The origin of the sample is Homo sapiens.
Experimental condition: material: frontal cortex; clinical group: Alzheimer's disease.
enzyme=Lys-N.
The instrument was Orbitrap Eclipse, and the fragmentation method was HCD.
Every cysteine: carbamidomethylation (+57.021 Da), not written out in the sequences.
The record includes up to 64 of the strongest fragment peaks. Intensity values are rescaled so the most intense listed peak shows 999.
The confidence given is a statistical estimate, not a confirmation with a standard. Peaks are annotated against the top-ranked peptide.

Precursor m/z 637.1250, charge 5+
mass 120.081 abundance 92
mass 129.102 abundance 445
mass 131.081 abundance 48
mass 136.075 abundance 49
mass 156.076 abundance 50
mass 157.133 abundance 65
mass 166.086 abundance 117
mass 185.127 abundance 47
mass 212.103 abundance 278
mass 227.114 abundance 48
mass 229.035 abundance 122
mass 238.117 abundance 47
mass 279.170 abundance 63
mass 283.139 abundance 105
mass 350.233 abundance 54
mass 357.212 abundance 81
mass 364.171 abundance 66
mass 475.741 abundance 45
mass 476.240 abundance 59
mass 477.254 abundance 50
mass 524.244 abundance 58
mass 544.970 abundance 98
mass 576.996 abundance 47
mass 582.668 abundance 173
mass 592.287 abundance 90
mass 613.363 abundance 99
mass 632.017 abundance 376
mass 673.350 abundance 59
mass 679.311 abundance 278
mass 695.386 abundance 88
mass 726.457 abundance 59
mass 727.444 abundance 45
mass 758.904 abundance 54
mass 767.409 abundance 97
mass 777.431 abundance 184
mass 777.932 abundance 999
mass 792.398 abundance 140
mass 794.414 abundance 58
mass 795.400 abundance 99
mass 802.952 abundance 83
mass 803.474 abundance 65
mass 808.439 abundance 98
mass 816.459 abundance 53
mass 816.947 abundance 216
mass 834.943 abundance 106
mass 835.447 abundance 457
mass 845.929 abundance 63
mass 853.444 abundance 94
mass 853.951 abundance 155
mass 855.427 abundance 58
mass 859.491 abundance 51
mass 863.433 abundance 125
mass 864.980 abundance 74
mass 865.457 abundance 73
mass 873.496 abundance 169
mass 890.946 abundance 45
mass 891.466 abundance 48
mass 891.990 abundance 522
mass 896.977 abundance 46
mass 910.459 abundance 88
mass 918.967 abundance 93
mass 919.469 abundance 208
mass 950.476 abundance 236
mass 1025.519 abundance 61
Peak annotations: no ion series assigned
Best match: no reliable match